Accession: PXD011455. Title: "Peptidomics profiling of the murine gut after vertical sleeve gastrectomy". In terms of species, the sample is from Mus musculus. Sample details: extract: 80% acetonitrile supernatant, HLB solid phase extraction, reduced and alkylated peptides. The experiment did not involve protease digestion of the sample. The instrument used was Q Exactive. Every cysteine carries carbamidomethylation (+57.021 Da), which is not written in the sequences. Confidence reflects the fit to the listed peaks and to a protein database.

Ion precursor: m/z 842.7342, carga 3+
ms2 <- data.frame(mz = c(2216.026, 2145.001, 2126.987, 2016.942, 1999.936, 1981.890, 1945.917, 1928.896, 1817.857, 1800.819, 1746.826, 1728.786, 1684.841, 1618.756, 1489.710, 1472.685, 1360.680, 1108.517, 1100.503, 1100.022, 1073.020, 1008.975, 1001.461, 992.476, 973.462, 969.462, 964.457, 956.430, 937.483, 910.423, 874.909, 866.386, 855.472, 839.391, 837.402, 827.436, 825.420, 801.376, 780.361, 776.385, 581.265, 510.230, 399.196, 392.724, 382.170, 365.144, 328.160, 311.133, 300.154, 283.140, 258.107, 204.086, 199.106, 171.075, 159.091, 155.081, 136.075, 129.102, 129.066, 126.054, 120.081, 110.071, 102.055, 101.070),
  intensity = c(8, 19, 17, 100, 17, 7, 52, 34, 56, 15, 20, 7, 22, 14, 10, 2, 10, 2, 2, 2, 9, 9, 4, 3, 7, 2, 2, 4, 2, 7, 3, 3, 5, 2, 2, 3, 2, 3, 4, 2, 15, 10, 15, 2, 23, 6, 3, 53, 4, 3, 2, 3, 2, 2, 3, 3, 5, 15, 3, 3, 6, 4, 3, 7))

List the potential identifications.
[Gln->pyro-Glu]-QAQAQAQAQEETCIMAPRERIN
Confidence in the match: 0.99

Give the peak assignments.
2016.942 -> y17; 1817.857 -> y15; 311.133 -> b3; 1945.917 -> y16; 1928.896 -> y16-17; 382.170 -> b4; 1746.826 -> y14; 2145.001 -> y18; 2126.987 -> y18-18; 1999.936 -> y17-17; 581.265 -> b6; 399.196 -> int(AQAQ); 1800.819 -> y15-17; 1618.756 -> y13; 1489.710 -> y12; 510.230 -> b5; 1360.680 -> y11; 1008.975 -> y17^2; 1073.020 -> y18^2; 2216.026 -> y19; 1728.786 -> y14-18; 973.462 -> y16^2; 101.070 -> immonium Q; 365.144 -> b4-17; 855.472 -> y7; 780.361 -> b8; 801.376 -> y13-17^2; 283.140 -> a3; 155.081 -> a2; 328.160 -> int(QAQ); 102.055 -> immonium E; 964.457 -> y16-18^2; 1472.685 -> y12-17; 1108.517 -> y19^2; 258.107 -> int(QE); 1100.022 -> y19-17^2; 392.724 -> y6^2

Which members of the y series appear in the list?
y6, y7, y11, y12, y13, y14, y15, y16, y17, y18 and y19.